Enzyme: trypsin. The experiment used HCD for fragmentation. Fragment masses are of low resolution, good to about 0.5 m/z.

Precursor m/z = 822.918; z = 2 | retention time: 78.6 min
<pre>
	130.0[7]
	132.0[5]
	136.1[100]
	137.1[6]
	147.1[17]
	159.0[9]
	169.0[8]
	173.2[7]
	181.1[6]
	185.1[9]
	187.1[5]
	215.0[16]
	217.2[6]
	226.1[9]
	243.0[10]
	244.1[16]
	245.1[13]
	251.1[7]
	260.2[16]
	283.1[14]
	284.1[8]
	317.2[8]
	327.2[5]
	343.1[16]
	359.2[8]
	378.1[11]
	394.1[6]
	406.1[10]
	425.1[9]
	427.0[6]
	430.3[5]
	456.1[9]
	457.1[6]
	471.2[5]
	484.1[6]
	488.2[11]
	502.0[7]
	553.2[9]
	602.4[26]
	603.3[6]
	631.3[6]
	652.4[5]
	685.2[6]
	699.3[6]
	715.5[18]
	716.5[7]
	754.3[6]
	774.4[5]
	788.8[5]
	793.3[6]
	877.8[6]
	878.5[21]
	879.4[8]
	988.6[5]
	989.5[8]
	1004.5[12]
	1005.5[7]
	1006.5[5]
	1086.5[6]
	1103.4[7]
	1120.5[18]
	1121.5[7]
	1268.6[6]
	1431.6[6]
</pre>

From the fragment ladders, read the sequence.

The neutral mass calculated from the precursor m/z 822.918 and charge 2+ is 1643.821 Da.

y ions: C-terminus first, starting mass water plus a proton (19.018):
y1 147.1: +128.1 = K/Q
y2 260.2: +113.1 = L/I
y3 359.2: +99.0 = V
y4 488.2: +129.0 = E
y5 602.4: +114.2 = N
y6 715.5: +113.1 = L/I
y7 878.5: +163.0 = Y
y9 1120.5: +242.0 = a gap consistent with E + L/I, or K/Q + N
The whole peptide (MH+) lies 524.3 above the last y ion, matching a stretch of undetermined residues

Reading from the N-terminal end, the b series starts at a proton (1.007):
b2 215.0: +214.0 = a gap consistent with D + V, or L/I + T
b3 378.1: +163.1 = Y

Given the precursor mass, the b ion at 378.1 and the y ion at 1120.5 break bonds that are 147.2 apart: F

The steps fix [214.0 Da]YF[242.0 Da]YLNEVL(K/Q), where a mass stands for residues that they leave open. L is written for L/I.

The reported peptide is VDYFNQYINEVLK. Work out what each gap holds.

214.0 = VD (calculated 214.095)
242.0 = NQ (calculated 242.102)
Calculated mass 1643.820 Da; observed 1643.821 Da.

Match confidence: 99%
Matched peaks: {"imm. Y": 136.1, "y5": 602.4, "y7": 878.5, "y6": 715.5, "y9": 1120.5, "y1": 147.1, "b2": 215.0, "y2": 260.2, "b3": 378.1, "y4": 488.2, "y2-NH3": 243.0, "y8-NH3": 989.5, "y7 M+1": 879.4, "y3": 359.2, "y1-NH3": 130.0, "y6 M+1": 716.5, "y9 M+1": 1121.5, "y5 M+1": 603.3, "b10-H2O": 1268.6, "a2": 187.1, "y4-NH3": 471.2, "y8-H2O": 988.6}